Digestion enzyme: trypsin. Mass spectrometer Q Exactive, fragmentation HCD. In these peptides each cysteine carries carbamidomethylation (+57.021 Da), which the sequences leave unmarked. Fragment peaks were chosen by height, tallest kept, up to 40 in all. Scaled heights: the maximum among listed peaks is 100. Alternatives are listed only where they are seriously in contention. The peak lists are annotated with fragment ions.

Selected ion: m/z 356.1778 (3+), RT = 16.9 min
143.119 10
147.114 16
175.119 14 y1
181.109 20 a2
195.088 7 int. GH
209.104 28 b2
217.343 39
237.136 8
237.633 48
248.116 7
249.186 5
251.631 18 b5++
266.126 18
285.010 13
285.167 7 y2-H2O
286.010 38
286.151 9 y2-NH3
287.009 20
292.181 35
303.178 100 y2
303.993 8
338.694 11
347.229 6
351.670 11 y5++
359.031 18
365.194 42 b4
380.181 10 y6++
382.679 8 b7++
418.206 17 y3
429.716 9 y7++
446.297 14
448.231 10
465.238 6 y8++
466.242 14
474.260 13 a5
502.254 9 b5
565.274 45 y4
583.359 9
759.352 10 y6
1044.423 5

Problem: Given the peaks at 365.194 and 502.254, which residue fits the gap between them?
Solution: Observed difference: 137.060. Matching residue: histidine (H). Residue mass: 137.059.

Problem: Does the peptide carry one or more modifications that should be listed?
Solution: Negative.

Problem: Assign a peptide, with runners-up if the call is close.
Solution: HAVGHFDQR - very strong, 99%

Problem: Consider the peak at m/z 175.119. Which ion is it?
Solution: The ion at m/z 175.119 is y1, corresponding to the last residue (R), charge 1+.

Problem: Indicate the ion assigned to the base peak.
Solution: It is y2 at m/z 303.178: the last 2 residues (QR), charge 1+.

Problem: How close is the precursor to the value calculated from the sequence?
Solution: Taking 356.1774 as the calculated m/z, the error equals +1.1 ppm.